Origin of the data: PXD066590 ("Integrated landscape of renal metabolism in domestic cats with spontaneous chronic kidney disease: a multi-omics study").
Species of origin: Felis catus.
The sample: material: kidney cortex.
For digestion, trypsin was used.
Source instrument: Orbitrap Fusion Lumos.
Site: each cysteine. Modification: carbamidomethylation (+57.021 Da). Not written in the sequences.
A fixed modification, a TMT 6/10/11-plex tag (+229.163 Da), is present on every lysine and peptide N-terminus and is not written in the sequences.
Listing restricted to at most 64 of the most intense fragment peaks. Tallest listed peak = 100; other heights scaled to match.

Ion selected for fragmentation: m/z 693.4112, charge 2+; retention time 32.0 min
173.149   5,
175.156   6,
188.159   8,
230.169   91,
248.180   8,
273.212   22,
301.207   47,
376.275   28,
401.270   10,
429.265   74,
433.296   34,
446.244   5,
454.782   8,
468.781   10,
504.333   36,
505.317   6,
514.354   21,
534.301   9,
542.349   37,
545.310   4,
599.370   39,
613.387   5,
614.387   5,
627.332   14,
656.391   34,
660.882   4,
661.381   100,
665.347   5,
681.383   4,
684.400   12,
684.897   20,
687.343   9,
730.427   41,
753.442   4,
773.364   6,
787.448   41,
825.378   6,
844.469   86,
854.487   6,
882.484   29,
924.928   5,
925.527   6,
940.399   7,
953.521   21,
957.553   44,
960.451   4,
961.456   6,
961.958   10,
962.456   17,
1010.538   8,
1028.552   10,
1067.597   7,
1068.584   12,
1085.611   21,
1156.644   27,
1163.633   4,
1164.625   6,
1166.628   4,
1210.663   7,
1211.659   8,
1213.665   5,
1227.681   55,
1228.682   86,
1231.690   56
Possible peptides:
#1 AQLGGPEAGK, probability 99%
PTMs: only the fixed ones | Intensity explained: 61% | Cleavages seen: 9 of 9 | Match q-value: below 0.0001
Marked peaks:
ion	m/z
y1+ +K	376.275
y2+ +G	433.296
y3+ +A	504.333
y5+ +PE	730.427
y6+ +G	787.448
y7+ +G	844.469
y8+ +L	957.553
y9+ +Q	1085.611
b1+ +A	301.207
b2+ +Q	429.265
b3+ +L	542.349
b4+ +G	599.370
b5+ +G	656.391
b6+ +P	753.442
b7+ +E	882.484
b8+ +A	953.521
b9+ +G	1010.538
y9-H2O+	1067.597
y9-NH3+	1068.584
y9-H2O++	534.301
a1+	273.212
a2+	401.270
a3+	514.354
a7+	854.487
a8+	925.527
p-H2O++	684.400
p-NH3++	684.897
cleaved tag	230.169